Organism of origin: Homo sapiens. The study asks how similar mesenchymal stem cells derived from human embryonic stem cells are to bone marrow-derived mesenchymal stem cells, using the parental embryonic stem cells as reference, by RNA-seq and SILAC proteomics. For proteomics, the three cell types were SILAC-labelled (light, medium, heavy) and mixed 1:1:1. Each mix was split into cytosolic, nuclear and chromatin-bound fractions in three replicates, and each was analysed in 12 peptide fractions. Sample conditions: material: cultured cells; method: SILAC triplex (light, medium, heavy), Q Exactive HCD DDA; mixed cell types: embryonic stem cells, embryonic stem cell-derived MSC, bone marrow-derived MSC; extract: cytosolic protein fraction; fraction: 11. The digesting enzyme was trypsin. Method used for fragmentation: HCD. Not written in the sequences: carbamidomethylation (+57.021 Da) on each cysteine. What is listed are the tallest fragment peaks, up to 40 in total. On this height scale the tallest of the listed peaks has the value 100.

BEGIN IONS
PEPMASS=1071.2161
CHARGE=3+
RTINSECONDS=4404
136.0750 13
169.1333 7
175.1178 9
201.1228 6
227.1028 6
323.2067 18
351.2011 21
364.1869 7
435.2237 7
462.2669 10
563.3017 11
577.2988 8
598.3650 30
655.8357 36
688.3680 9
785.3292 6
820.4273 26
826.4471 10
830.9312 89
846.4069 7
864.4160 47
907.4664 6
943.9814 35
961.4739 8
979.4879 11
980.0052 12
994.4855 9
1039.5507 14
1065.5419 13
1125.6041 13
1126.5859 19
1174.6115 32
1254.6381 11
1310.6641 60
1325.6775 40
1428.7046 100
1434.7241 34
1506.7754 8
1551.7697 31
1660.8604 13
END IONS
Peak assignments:
- y1 +R, 175.1178
- y5, 598.3650
- y9, 1039.5507
- y10 +S, 1126.5859
- y12 +PS, 1310.6641
- y12²⁺, 655.8357
- y14 +PV, 1506.7754
- y16 +PG, 1660.8604
- y16²⁺, 830.9312
- y18²⁺ +PE, 943.9814
- y19²⁺ +A, 979.4879
- y23²⁺, 1174.6115
- b9, 864.4160
- b10 +P, 961.4739
- b13 +PPV, 1254.6381
- b14 +A, 1325.6775
- b16 +PE, 1551.7697
- b9-H2O, 846.4069
- precursor-NH3³⁺, 1065.5419
- internal-PE, 227.1028
- internal-PGPV, 351.2011
- internal-PPPVA, 462.2669
- internal-PEPGPV, 577.2988
- imm. Y, 136.0750
Likeliest peptide: KYGGSVGSQPPPVAPEPGPVPSSPSQEPPTKR
Confidence: probable, 90%
Theoretical neutral mass: 3210.6309 Da | Share of listed intensity explained: 67% | Bonds covered: 11 of 31 | Species: Homo sapiens | Measured neutral mass: 3210.626 Da | Order not shown by the fragments: K1-Q9, P11-V13, P15-E16, P17-G18, P19-V20, P21-S22, P24-E27, P28-K31